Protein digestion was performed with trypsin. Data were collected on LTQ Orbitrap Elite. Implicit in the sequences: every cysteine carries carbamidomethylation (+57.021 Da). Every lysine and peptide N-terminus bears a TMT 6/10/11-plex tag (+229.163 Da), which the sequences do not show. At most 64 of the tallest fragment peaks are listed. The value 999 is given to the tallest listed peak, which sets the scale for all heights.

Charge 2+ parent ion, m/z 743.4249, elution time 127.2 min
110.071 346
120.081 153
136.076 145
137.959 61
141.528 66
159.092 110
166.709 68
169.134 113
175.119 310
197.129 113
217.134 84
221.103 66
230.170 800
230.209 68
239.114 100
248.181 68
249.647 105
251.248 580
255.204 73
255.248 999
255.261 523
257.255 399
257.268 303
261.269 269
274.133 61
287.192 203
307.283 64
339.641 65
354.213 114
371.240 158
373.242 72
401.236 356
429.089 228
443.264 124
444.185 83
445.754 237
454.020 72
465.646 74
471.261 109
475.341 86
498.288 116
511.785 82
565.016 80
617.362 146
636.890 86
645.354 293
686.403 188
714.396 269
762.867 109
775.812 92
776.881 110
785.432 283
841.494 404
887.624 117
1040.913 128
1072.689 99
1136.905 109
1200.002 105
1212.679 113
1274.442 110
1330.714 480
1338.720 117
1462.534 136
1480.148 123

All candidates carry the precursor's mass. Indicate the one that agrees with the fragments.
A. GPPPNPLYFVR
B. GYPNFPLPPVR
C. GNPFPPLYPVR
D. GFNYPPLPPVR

Answer: C, GNPFPPLYPVR.

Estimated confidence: high, 99%
Labelled peaks:
m/z 120.081: imm F
m/z 136.076: imm Y
m/z 175.119: y1
m/z 230.170: intact tag
m/z 287.192: b1
m/z 354.213: y3-NH3
m/z 371.240: y3
m/z 373.242: a2
m/z 401.236: b2
m/z 471.261: internal PPLY
m/z 498.288: b3
m/z 617.362: a4
m/z 645.354: b4
m/z 841.494: y7